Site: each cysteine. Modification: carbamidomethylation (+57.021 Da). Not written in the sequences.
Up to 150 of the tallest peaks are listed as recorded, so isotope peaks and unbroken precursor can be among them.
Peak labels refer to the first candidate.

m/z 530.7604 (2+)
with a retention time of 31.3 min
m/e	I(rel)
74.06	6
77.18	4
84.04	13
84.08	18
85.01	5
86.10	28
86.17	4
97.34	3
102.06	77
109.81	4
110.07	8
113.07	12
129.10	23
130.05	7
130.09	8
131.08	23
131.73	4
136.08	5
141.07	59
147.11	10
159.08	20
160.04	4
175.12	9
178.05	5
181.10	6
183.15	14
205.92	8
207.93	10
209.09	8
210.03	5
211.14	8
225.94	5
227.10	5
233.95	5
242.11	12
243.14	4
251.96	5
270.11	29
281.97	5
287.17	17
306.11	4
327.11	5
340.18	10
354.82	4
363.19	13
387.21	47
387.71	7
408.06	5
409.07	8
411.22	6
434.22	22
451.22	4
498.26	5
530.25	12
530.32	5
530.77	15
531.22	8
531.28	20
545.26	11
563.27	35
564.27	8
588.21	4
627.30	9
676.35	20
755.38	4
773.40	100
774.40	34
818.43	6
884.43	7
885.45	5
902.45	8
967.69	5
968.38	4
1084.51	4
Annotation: 147.11: y1 | 363.19: y3 | 434.22: y4 | 563.27: y5 | 676.35: y6 | 773.40: y7 | 387.21: y7++ | 902.45: y8 | 159.08: b2 | 498.26: b5 | 627.30: b6 | 129.10: y1-H2O | 130.09: y1-NH3 | 545.26: y5-H2O | 884.43: y8-H2O | 141.07: b2-H2O | 270.11: b3-H2O | 131.08: a2 | 183.15: internal-PI-CO | 209.09: internal-EP-H2O | 211.14: internal-PI | 227.10: internal-EP | 340.18: internal-EPI | 411.22: internal-PIEA | 74.06: T immonium | 84.04: E-H2O immonium | 84.08: K-NH3 immonium | 86.10: L/I immonium | 102.06: E immonium | 387.71: y7++ 13C | 564.27: y5 13C | 774.40: y7 13C
Possible peptides:
* GTEPIEASEK, 0.99
PTMs: none
Molecular formula: C44H73N11O19
Calculated monoisotopic mass: 1059.5084 Da
Share of listed intensity explained: 71%
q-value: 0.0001
From protein: Stretchin-Mlck, isoform U (Strn-Mlck, A0A0B4KG35)
Position in protein: 5921-5930
Organism: Drosophila melanogaster
Observed mass: 1059.506 Da
Stretches of unproven order: G1-T2, S8-E9

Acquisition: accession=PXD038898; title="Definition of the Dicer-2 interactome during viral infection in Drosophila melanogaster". The sample analysed here came from Drosophila melanogaster. Conditions of this sample: material: whole adult flies; extract: anti-GFP immunoprecipitate. Enzymatic digestion was performed using trypsin. Tandem mass spectra were obtained on Q Exactive.